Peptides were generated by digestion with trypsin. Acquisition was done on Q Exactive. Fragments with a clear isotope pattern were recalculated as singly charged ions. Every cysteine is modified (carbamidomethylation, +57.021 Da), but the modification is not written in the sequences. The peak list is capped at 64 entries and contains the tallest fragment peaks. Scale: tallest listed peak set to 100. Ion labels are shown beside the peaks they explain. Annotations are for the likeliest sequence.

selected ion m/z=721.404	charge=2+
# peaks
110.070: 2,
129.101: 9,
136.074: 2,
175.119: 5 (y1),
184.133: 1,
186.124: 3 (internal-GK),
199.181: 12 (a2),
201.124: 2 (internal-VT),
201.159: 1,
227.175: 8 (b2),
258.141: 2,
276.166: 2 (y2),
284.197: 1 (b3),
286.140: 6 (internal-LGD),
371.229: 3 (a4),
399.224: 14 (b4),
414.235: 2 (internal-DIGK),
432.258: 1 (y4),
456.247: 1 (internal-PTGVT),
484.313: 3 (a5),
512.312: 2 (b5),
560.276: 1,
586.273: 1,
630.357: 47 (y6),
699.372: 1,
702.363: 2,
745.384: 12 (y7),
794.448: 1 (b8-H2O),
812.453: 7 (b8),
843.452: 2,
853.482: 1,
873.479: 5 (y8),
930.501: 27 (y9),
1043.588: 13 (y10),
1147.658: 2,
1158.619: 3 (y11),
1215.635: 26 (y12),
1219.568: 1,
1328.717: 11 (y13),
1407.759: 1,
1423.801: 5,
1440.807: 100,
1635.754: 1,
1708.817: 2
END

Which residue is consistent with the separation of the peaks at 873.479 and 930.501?
Taking the difference yields 57.022, in agreement with glycine (G), residue mass 57.021.

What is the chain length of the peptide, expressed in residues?
14 residues.

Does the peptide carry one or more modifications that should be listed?
No reportable modification.

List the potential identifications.
LLGDIGKDPTGVTR
Assignment confidence: firm, 99%

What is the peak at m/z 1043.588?
Peak at m/z 1043.588, assigned y10: the last 10 residues (IGKDPTGVTR), charge 1+.